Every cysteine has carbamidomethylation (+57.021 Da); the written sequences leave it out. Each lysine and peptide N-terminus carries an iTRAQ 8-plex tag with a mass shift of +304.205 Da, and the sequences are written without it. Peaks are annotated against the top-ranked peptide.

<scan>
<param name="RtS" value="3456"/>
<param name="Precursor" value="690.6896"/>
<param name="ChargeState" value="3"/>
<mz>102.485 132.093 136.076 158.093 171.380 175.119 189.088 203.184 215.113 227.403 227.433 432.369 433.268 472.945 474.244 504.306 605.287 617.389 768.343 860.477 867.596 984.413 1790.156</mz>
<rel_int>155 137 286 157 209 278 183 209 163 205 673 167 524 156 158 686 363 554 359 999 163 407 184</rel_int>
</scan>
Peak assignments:
* 175.119 = y1
* 474.244 = y5
* 605.287 = y6
* 768.343 = y7
* 984.413 = y9
* 433.268 = b1
* 504.306 = b2
* 617.389 = b3
* 860.477 = b5
* 158.093 = y1-NH3
* 215.113 = y2-NH3
* 136.076 = Y immonium
Sequence: QALQDLLSEYMGNAGR - very high, 99%
Chemical formula: C81[13C]7H144N25[15N]O29S
Calculated monoisotopic mass: 2069.0518 Da
Precursor mass error: -2.4 ppm
Backbone bonds with an ion: 9 of 15
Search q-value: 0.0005
Stretches of unproven order: Q4-D5, S8-E9, G12-G15

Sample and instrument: The sample was obtained from Capra hircus. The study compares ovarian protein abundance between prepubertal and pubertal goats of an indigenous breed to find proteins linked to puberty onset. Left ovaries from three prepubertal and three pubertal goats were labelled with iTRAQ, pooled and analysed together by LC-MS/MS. Conditions of this sample: strain: Anhui white goat; material: ovary; itraq mix: prepubertal and pubertal ovaries. The protein sample was treated with trypsin for digestion. Source instrument: Q Exactive HF.